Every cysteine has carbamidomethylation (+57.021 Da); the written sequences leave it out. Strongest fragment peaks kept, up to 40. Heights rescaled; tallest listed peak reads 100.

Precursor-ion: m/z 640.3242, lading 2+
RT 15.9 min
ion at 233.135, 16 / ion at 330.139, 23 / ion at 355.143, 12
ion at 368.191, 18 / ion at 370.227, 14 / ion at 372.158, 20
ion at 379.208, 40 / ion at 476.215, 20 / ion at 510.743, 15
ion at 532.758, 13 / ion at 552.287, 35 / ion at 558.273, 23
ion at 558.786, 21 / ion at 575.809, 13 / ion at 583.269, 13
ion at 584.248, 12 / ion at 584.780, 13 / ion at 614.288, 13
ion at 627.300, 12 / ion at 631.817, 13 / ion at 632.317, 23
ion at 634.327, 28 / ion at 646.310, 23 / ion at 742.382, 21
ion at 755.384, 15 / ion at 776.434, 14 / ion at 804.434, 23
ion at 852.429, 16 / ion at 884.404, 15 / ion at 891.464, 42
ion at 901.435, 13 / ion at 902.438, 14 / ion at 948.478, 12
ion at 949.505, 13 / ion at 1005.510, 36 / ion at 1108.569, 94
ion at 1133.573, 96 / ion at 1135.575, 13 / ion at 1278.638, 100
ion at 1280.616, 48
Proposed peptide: LHQPGTGLSGGQQ
Conf.: very high
PTMs: none | Intensity explained: 44% | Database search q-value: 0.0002 | Species: Caulobacter vibrioides | Precursor neutral mass: 1278.634 Da | Peptide ends: one end was not made by the enzyme | Stretches of unproven order: L1-Q3, P4-T6, G7-L8
Interpreted peaks: {"b2-H2O": 233.135, "int SGGQ": 330.139, "b3": 379.208, "y5": 476.215, "b12-H2O++": 558.273, "p-NH3++": 631.817, "b6": 634.327, "y7": 646.310, "a8": 776.434, "b8": 804.434, "y10-NH3": 884.404, "b9": 891.464, "y10": 901.435, "y10 isotope": 902.438, "b10": 948.478, "b11": 1005.510, "b12": 1133.573}

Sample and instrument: The biological source of the sample is Caulobacter vibrioides NA1000. Sample conditions: strain: NA1000; medium: PYE. Proteins were proteolysed with trypsin. For these measurements the instrument was timsTOF Pro.